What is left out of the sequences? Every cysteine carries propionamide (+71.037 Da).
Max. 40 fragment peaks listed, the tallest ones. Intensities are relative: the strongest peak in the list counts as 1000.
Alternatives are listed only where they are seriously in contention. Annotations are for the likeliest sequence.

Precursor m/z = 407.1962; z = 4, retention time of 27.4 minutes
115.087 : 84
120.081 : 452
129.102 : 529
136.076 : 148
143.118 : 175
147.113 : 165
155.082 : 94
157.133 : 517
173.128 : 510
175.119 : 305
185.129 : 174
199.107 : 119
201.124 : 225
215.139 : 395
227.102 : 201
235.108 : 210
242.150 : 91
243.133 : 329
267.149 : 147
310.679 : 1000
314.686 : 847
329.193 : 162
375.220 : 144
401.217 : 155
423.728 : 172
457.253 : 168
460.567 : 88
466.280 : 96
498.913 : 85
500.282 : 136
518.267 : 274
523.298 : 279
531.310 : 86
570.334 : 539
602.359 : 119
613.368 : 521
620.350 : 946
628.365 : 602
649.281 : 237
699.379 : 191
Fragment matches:
175.119 y1
466.280 y3
523.298 y4
620.350 y5
310.679 y5++
423.728 y7++
460.567 y11+++
498.913 y12+++
120.081 immonium F
136.076 immonium Y
Hits:
1. MDFKEEPEPGYKR: very high, 99%
Elemental formula: C72H108N18O23S; Precursor error: +0.1 ppm; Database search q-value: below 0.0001; Source protein: Glutamine--tRNA ligase (QARS1, Q3MHH4); Position in protein: 617-629; Protein's organism: Bos taurus; Order not fixed by the main ion series: F3-E6, P7-E8, Y11-K12
Probable co-eluting peptide: LELQGPR/2 at m/z 406.73, with b2 243.133, y3 329.193, y4 457.253, y5 570.334, y6 699.379

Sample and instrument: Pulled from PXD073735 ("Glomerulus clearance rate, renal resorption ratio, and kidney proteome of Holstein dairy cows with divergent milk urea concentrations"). The specimen is from Bos taurus. Protease: trypsin. Spectra from Q Exactive HF.